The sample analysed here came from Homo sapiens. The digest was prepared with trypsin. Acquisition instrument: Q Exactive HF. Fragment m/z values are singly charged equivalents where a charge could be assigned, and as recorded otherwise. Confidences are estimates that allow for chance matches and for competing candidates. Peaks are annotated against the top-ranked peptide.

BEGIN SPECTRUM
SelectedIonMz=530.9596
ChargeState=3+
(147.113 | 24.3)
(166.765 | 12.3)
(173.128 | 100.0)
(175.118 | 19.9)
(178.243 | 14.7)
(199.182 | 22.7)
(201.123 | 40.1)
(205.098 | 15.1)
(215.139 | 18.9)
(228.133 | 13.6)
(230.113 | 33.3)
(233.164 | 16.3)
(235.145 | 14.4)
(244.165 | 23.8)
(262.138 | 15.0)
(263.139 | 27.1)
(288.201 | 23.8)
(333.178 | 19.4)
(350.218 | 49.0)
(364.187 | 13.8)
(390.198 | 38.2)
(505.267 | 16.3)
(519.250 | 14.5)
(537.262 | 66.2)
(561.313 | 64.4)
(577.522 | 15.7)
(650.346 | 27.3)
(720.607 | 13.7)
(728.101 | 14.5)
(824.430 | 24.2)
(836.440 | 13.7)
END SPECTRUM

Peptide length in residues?
15 residues.

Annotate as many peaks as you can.
y1 at 147.113 | int. FG at 205.098 | y2 at 262.138 | y3 at 333.178 | b3 at 350.218 | y4 at 390.198 | y5-H2O at 519.250 | y5 at 537.262 | b5 at 561.313 | y6 at 650.346 | b8-H2O at 824.430 | y8 at 836.440

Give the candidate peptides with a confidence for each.
LVHPNPPSVLFGADK
Match probability: 0.99

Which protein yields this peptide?
Symplekin (SYMPK, Q92797), residues 760 to 774.

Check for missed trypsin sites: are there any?
Count: 0.

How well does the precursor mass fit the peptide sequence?
From the calculated m/z, 530.9595, an error of +0.2 ppm follows.

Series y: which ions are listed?
y1, y2, y3, y4, y5, y6 and y8.